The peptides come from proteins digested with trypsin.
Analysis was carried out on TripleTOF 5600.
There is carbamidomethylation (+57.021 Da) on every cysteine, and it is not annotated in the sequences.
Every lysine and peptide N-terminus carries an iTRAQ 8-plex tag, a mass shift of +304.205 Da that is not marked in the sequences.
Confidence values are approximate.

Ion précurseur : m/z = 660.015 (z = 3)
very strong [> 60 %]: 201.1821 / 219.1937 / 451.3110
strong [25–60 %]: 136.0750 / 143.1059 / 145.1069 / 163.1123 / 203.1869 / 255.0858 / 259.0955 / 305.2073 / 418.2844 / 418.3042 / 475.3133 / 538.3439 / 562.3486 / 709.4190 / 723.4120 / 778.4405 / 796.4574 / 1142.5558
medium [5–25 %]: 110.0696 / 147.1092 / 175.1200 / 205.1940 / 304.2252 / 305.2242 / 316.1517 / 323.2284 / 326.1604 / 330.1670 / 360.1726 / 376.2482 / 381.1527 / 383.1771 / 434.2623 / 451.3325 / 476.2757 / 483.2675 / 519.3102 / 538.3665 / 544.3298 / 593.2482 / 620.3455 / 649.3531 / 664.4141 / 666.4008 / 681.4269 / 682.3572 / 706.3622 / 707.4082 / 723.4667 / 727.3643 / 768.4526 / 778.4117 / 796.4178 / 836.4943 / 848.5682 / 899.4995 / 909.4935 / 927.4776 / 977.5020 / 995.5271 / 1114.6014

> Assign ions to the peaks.
451.3110 = y1, 538.3439 = y2, 666.4008 = y3, 723.4120 = y4, 836.4943 = y5, 418.3042 = b1, 475.3133 = b2, 562.3486 = b3, 709.4190 = b4, 796.4574 = b5, 927.4776 = b6, 1142.5558 = b8, 649.3531 = y3-NH3, 544.3298 = b3-H2O, 778.4405 = b5-H2O, 909.4935 = b6-H2O, 768.4526 = a5, 305.2073 = cleaved tag

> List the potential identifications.
LGSFSMSQLGQSK
Estimated probability: 99%
Close rivals: none